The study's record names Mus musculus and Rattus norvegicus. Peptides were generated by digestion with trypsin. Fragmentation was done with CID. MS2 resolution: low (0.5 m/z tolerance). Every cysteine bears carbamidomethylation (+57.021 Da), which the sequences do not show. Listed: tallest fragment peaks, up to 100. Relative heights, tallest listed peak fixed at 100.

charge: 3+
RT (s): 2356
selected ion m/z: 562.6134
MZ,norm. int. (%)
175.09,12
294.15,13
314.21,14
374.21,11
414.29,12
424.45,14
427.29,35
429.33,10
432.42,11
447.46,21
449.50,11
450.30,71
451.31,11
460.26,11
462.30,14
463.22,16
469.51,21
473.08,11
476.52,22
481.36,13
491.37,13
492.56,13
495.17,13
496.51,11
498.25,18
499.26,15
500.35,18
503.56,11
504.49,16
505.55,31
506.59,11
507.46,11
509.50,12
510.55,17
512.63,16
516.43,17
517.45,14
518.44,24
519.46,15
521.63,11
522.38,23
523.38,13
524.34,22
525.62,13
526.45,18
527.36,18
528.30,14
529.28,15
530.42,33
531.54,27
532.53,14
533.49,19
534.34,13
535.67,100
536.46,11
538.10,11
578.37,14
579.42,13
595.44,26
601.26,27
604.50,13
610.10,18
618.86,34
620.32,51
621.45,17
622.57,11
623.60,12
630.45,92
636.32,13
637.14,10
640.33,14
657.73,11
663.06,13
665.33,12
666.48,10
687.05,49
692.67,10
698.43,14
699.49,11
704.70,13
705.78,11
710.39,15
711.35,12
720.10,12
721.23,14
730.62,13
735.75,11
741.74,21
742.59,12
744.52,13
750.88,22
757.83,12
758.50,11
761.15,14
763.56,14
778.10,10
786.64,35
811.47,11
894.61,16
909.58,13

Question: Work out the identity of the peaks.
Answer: 175.09 -> y1, 450.30 -> y4, 620.32 -> y6, 462.30 -> y9++, 630.45 -> y13++, 687.05 -> y14++, 750.88 -> y15++, 314.21 -> b3, 427.29 -> b4, 524.34 -> b5, 595.44 -> b6, 763.56 -> b8, 469.51 -> b10++, 618.86 -> b13++, 578.37 -> b6-NH3, 451.31 -> y4 iso1, 621.45 -> y6 iso1

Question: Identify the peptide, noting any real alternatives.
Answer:
1. GQQLPAPASSEGLGM[Oxidation]AR | very strong, 99%

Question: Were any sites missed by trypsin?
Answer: There are none.

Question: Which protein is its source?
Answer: Neurexophilin (Nxph4, G3X9N5, Mus musculus), residues 47 to 63.

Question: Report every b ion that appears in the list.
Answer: b3, b4, b5, b6, b8, b10 and b13.

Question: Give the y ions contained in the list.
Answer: y1, y4, y6, y9, y13, y14 and y15.